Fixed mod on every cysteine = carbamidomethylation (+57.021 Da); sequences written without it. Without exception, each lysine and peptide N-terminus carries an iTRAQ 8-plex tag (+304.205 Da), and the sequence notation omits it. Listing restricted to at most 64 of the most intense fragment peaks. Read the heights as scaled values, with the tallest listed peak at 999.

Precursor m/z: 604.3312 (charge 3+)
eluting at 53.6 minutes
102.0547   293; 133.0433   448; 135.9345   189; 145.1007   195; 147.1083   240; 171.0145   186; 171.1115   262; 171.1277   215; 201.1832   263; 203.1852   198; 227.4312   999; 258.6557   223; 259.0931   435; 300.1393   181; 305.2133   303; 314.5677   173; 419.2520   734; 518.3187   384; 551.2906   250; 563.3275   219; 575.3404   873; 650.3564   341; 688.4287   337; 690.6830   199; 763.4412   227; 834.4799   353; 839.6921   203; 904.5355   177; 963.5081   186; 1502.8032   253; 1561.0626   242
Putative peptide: NVGLCEAIVQFTR
Match confidence: almost certain, 99%
Lower-ranked matches: none in contention
Elemental formula: C72[13C]7H131N22[15N]O23S
Calculated monoisotopic mass: 1809.9714 Da
Explained intensity: 45%
Bonds covered: 9 of 12
Protein match: CCZ1 homolog, vacuolar protein trafficking and biosis associated (CCZ1, A0A8C2PM16)
Organism: Capra hircus
Order taken from the database: Q10-R13
Peak annotations: imm. E (102.0547) | imm. C(cam) (133.0433) | b1 (419.2520) | b2 (518.3187) | y4 (551.2906) | b3 (575.3404) | y5 (650.3564) | b4 (688.4287) | y6 (763.4412) | y7 (834.4799) | y8 (963.5081)

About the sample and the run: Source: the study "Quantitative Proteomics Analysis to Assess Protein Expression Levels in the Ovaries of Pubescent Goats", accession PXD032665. Sample source (organism): Capra hircus. Sample conditions: strain: Anhui white goat; material: ovary; itraq mix: prepubertal and pubertal ovaries. Digestion was done with trypsin. Spectrometer: Q Exactive HF.